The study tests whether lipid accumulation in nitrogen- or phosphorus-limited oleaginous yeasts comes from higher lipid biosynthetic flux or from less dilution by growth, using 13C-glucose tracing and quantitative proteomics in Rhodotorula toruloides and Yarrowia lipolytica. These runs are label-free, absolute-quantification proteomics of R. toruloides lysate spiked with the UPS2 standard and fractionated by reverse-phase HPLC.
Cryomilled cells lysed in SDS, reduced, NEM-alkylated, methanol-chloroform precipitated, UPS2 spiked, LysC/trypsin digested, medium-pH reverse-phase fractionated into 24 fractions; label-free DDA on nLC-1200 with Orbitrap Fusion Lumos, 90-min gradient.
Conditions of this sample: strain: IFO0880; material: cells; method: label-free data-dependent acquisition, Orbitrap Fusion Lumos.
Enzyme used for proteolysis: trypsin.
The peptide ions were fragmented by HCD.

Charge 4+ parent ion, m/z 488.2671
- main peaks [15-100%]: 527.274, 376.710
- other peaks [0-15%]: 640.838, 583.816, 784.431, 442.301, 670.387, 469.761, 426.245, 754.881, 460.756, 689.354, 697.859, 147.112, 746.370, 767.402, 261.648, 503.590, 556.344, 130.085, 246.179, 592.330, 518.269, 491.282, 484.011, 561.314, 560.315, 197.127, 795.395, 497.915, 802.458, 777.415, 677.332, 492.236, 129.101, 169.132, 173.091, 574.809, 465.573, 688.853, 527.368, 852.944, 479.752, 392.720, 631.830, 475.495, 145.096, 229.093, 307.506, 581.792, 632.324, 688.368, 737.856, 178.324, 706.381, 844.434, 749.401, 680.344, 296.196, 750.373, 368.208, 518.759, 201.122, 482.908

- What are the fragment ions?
    527.274 b10++
  376.710 b7++
  640.838 b12++
  583.816 b11++
  784.431 y7+
  442.301 y4+
  670.387 y6+
  469.761 b9++
  426.245 b8++
  754.881 b14++
  460.756 b9-H2O++
  697.859 b13++
  147.112 y1+
  746.370 b14-NH3++
  767.402 y7-NH3+
  503.590 b14+++
  556.344 y5+
  130.085 y1-NH3+
  246.179 y2+
  518.269 b10-H2O++
  484.011 parent-NH3++++
  197.127 int. PV
  129.101 y1-H2O+
  169.132 int. PV-CO
  574.809 b11-H2O++
  465.573 b13+++
  688.853 b13-H2O++
  852.944 b16++
  392.720 y7++
  631.830 b12-H2O++
  229.093 int. NN
  632.324 b12-NH3++
  844.434 b16-NH3++
  296.196 int. PVV
  518.759 b10-NH3++

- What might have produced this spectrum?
  RRPGVADVSDLNNNPVVK [99%]

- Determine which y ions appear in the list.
  y1, y2, y4, y5, y6 and y7.

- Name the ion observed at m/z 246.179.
  m/z 246.179 = y2+; the last 2 residues (VK), charge 1+.

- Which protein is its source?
  RHTO0S09e07690g1_1 (RHTO0S_09e07690g, A0A061B428, Rhodotorula toruloides), residues 214 to 231 (other genes whose proteins hold it: 2).